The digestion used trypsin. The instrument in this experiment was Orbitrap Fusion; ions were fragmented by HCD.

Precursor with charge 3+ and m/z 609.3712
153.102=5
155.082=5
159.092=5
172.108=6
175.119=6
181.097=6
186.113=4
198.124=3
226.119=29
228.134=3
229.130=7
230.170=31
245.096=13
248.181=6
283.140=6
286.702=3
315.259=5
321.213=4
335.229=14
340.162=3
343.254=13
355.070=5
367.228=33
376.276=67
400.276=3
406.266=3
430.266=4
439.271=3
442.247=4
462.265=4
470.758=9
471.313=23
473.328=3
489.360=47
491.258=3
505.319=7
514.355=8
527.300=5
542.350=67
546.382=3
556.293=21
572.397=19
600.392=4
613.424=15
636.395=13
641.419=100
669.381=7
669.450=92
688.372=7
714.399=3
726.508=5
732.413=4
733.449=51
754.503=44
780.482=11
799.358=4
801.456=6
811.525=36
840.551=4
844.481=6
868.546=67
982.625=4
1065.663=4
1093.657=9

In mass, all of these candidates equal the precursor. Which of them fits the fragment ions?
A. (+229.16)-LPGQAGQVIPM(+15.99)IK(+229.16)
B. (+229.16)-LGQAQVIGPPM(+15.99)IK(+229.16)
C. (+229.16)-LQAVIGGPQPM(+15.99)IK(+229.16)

C, which is (+229.16)-LQAVIGGPQPM(+15.99)IK(+229.16).

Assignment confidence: very strong, 99%
Matched peaks:
376.276  y1+
489.360  y2+
636.395  y3+
733.449  y4+
367.228  y4++
343.254  b1+
471.313  b2+
542.350  b3+
641.419  b4+
754.503  b5+
811.525  b6+
868.546  b7+
1093.657  b9+
572.397  y3-CH4SO+
669.450  y4-CH4SO+
335.229  y4-CH4SO++
844.481  y5-NH3+
315.259  a1+
514.355  a3+
613.424  a4+
726.508  a5+
840.551  a7+
1065.663  a9+
155.082  internal GP
198.124  internal PQ-CO
226.119  internal PQ
228.134  internal IGG
245.096  internal PM(+15.99)
283.140  internal GPQ
340.162  internal GGPQ
230.170  intact tag